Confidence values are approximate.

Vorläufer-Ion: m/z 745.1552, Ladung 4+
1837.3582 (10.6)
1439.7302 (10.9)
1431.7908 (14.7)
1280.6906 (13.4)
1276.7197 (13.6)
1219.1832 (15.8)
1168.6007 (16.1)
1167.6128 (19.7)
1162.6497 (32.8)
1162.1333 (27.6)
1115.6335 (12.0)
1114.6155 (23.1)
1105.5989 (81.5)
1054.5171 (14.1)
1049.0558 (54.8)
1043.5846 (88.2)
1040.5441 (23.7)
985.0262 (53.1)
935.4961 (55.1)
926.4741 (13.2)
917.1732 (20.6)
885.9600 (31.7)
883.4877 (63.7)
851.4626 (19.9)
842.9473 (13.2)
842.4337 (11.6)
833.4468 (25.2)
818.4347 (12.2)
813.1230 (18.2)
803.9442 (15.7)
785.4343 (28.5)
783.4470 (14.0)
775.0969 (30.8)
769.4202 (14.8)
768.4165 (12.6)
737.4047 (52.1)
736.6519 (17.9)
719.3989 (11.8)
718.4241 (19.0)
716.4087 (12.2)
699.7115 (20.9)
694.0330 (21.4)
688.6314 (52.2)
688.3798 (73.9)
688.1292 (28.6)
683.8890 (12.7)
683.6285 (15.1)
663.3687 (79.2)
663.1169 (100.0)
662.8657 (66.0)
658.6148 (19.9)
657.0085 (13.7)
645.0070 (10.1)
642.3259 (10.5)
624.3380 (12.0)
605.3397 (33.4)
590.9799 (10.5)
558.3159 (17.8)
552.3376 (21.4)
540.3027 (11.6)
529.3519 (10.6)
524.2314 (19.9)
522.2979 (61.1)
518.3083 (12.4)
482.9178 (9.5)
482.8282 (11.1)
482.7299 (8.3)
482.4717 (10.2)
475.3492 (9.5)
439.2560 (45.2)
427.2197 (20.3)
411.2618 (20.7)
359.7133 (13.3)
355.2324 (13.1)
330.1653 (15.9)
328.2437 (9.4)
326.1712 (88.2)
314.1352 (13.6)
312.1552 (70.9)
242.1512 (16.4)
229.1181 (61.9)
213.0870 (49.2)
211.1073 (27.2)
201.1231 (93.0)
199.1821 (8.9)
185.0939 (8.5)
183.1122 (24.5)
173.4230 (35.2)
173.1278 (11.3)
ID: EVTPDLIIQVVSDHFGLAPLDISSQKR (confidence 0.99)
Modified residues: none
Theoretical neutral mass: 2976.5920 Da
Share of listed intensity explained: 75%
Bonds covered: 17 of 26
Stretches of unproven order: E1-V2, D5-L6, D13-H14, F15-L17, P19-L20, S24-R27
Identified fragments:
518.3083  y4
605.3397  y5
718.4241  y6
359.7133  y6^2
833.4468  y7
1043.5846  y9
522.2979  y9^2
1114.6155  y10
1431.7908  y13
716.4087  y13^2
842.4337  y15^2
885.9600  y16^2
590.9799  y16^3
935.4961  y17^2
985.0262  y18^2
657.0085  y18^3
1049.0558  y19^2
699.7115  y19^3
1105.5989  y20^2
737.4047  y20^3
1162.1333  y21^2
775.0969  y21^3
883.4877  y24^3
662.8657  y24^4
917.1732  y25^3
688.1292  y25^4
229.1181  b2
330.1653  b3
427.2197  b4
768.4165  b7
926.4741  y17-H2O^2
1040.5441  y19-NH3^2
211.1073  b2-H2O
312.1552  b3-H2O
524.2314  b5-H2O
1276.7197  b12-H2O
201.1231  a2
185.0939  internal PD-CO
213.0870  internal PD
242.1512  internal IQ
314.1352  internal TPD
326.1712  internal PDL
355.2324  internal IIQ
439.2560  internal PDLI
552.3376  internal PDLII
663.1169  y24^4 M+1
663.3687  y24^4 M+2
688.3798  y25^4 M+1
688.6314  y25^4 M+2

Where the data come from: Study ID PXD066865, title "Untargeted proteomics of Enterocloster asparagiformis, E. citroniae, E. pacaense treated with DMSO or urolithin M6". Sample details: material: cell lysate; treatment: vehicle (DMSO); time: 4 h. The protease used was trypsin. For these measurements the instrument was Orbitrap Fusion.